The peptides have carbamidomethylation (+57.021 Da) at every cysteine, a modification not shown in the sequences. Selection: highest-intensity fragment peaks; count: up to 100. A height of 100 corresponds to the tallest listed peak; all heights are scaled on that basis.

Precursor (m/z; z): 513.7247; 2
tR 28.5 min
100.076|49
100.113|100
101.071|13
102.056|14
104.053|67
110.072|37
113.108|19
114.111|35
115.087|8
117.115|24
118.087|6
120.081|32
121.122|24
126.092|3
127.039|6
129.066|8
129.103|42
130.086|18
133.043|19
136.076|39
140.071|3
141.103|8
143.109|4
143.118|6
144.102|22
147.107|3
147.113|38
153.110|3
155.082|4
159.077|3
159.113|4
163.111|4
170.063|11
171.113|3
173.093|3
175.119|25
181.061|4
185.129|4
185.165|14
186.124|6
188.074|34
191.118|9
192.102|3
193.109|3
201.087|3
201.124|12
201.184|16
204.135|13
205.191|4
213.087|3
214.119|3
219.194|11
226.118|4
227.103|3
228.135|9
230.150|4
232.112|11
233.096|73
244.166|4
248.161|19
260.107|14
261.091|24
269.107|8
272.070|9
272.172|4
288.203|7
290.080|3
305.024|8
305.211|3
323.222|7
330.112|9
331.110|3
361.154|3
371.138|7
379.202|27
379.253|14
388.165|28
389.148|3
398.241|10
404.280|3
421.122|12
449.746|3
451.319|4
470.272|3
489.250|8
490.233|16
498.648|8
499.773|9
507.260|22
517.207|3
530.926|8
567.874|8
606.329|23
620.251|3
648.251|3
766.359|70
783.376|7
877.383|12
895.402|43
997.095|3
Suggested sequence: MECVQMTK, probability 0.99
Elemental formula: C40H71N11O14S3
Calculated mass: 1025.4344 Da
Precursor mass error: +0.4 ppm
Explained intensity: 42%
Backbone bonds with an ion: 7 of 7
Protein match: ATP-dependent 6-phosphofructokinase, liver type (PFKL, P17858)
Protein's organism: Homo sapiens
Residues the ladder does not order: none
Ions assigned:
101.07,Q immonium
102.06,E immonium
104.05,M immonium
129.10,y1-H2O+
130.09,y1-NH3+
133.04,C(cam) immonium
147.11,y1+
230.15,y2-H2O+
233.10,a2+
248.16,y2+
261.09,b2+
361.15,internal-QMT
371.14,internal-ECV-H2O
379.20,y3+
388.17,internal-CVQ
389.15,internal-ECV
421.12,b3+
489.25,y4-H2O+
490.23,y4-NH3+
507.26,y4+
517.21,internal-ECVQ
606.33,y5+
620.25,a5+
648.25,b5+
766.36,y6+
895.40,y7+

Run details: Species sampled: Homo sapiens. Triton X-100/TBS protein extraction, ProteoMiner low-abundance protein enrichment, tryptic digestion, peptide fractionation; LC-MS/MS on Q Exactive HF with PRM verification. Recorded for this sample: material: kidney tissue; method: LC-MS/MS, Q Exactive HF. Precursors were fragmented using HCD.